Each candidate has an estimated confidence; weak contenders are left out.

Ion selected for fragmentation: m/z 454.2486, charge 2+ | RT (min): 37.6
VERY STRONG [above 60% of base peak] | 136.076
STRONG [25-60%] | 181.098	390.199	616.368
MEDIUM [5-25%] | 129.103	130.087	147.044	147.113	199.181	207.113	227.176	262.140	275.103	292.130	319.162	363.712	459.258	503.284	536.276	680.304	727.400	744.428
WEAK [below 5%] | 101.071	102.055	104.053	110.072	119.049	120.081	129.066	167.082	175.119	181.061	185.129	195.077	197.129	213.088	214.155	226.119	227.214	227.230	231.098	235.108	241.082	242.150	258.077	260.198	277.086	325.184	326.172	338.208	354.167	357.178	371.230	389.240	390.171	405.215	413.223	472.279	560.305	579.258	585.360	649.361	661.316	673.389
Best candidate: YQIIAGDK, probability 99%
Calculated mass: 906.4811 Da
Matched intensity: 68%
Backbone bonds with an ion: 7 of 7
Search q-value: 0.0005
From protein: Cadherin-1 (cdh1, Q90Z37)
Taxon: Danio rerio
Observed mass: 906.483 Da
Marked peaks:
* 136.076 = Y immonium
* 616.368 = y(6)
* 390.199 = y(4)
* 292.130 = b(2)
* 503.284 = y(5)
* 727.400 = y(7)-NH3
* 147.113 = y(1)
* 319.162 = y(3)
* 129.103 = y(1)-H2O
* 199.181 = int. II-CO
* 130.087 = y(1)-NH3
* 275.103 = b(2)-NH3
* 744.428 = y(7)
* 227.176 = int. II
* 262.140 = y(2)
* 363.712 = y(7)-H2O^2
* 242.150 = int. QI
* 357.178 = int. IAGD
* 405.215 = b(3)
* 101.071 = Q immonium
* 214.155 = int. QI-CO
* 185.129 = int. IA
* 129.066 = int. AG

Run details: The biological material was derived from Danio rerio. The peptides result from digestion with trypsin. Acquired with HCD fragmentation.